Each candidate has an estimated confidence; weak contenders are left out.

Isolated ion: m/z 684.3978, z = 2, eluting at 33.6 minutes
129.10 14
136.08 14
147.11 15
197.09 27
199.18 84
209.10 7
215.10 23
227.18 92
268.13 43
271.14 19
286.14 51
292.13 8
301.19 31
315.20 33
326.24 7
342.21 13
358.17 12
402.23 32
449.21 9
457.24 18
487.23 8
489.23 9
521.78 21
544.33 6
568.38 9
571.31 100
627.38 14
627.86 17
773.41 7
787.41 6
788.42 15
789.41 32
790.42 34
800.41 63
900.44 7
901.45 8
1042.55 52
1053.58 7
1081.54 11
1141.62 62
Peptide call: LIVK[GG]DPSVSPAK [0.99]
Chemical formula: C61H106N16O19 | Calculated monoisotopic mass: 1366.7820 Da | Share of listed intensity explained: 61% | Bond coverage: 6 of 11 | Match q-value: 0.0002 | Order not shown by the fragments: D5-V8, P10-A11
What each peak is:
129.10,y1-H2O
147.11,y1
199.18,a2
227.18,b2
315.20,y3
326.24,b3
342.21,internal VK[GG]
358.17,internal K[GG]D
402.23,y4
457.24,internal VK[GG]D
521.78,y9²⁺
568.38,b4
571.31,y10²⁺
800.41,y8
1042.55,y9
1053.58,b9
1141.62,y10

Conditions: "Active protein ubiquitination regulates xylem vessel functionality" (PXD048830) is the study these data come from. Origin (species): Arabidopsis thaliana. Conditions of this sample: material: seedling; treatment: dexamethasone (DEX); dose: 10 uM; time: 6 h; medium: Murashige and Skoog medium; extract: ubiquitin remnant (K-ε-GG) peptide immunoprecipitation. Protease for the digest: trypsin. Instrument: Q Exactive Plus; fragmentation: HCD.